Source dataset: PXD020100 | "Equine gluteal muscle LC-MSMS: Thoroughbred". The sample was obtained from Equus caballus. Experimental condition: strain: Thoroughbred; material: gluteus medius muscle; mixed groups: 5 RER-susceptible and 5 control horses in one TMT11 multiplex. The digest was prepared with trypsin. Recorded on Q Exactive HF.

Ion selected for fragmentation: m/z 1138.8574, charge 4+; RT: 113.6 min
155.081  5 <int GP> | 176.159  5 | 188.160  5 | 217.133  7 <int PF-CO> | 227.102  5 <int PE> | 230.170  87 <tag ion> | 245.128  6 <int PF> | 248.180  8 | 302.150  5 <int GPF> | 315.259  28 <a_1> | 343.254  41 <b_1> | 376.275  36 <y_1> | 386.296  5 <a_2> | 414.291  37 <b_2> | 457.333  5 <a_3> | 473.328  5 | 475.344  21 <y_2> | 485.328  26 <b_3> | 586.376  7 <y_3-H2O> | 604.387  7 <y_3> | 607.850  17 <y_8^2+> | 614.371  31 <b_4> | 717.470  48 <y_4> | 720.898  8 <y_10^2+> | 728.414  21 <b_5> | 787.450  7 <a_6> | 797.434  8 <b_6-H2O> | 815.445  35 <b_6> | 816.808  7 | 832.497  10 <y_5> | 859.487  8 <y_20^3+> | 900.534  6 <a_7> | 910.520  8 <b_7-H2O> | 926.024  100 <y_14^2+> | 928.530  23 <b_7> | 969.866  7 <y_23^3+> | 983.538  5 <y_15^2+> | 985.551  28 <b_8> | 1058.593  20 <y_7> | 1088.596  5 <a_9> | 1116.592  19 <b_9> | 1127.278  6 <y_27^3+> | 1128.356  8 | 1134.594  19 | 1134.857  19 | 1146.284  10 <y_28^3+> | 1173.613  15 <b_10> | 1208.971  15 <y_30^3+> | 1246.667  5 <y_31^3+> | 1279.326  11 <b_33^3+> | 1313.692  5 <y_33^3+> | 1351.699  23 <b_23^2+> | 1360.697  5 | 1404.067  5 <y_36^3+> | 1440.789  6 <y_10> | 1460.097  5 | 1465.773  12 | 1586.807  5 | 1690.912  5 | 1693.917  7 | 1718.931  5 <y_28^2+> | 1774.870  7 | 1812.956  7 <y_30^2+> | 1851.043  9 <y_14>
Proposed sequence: (tmt)-IAAENSIGMGPFVETTEELVIRDPITVPERPEDLEVK(tmt) (almost certain)
Modified residues: a TMT 6/10/11-plex tag on the N-terminus and a TMT 6/10/11-plex tag on K37 | Molecular formula: C196[13C]8H333N47[15N]2O65S | Calculated mass: 4551.4188 Da | Intensity explained: 88% | Backbone bonds with an ion: 22 of 36 | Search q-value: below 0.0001 | Protein match: Titin (TTN, A0A5F5PKC5) | Protein positions: 17580-17616 | Protein's organism: Equus caballus | Observed mass: 4551.400 Da